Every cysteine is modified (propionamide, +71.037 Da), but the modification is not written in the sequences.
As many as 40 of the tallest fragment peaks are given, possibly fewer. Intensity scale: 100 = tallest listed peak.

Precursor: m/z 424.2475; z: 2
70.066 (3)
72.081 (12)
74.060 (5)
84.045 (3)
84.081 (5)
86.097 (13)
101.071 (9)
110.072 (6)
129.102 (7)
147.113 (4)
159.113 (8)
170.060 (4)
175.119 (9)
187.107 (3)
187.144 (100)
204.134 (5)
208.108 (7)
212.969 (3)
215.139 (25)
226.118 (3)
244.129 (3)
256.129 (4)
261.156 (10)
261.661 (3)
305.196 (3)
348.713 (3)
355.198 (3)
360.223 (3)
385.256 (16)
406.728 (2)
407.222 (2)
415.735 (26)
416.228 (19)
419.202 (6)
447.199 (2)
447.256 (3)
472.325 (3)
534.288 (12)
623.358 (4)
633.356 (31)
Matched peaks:
a2: 187.14
y6: 633.36
precursor-NH3(2+): 415.74
b2: 215.14
Imm-L/I: 86.10
Imm-V: 72.08
y5: 534.29
y2: 261.16
internal-VS-CO: 159.11
y1-H2O: 129.10
a1: 74.06
Imm-K-NH3: 84.08
y1: 147.11
y3: 360.22
y2-NH3: 244.13
internal-VS: 187.11
y4: 447.26
Call: TIVSSVNK
Confidence in the match: 99%
Molecular formula: C36H66N10O13
Calculated mass: 846.4811 Da
Error: -0.7 ppm
Explained intensity: 69%
Bonds covered: 6 of 7
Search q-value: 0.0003
Neutral mass: 846.480 Da
Residues the ladder does not order: T1-I2

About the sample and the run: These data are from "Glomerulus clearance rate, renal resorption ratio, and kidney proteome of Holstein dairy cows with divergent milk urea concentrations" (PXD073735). The sample was sourced from Bos taurus. Recorded for this sample: strain: German Holstein; material: kidney cortex and medulla; medium: total mixed ration, 15% crude protein. The sample was digested using trypsin. Run on Q Exactive HF.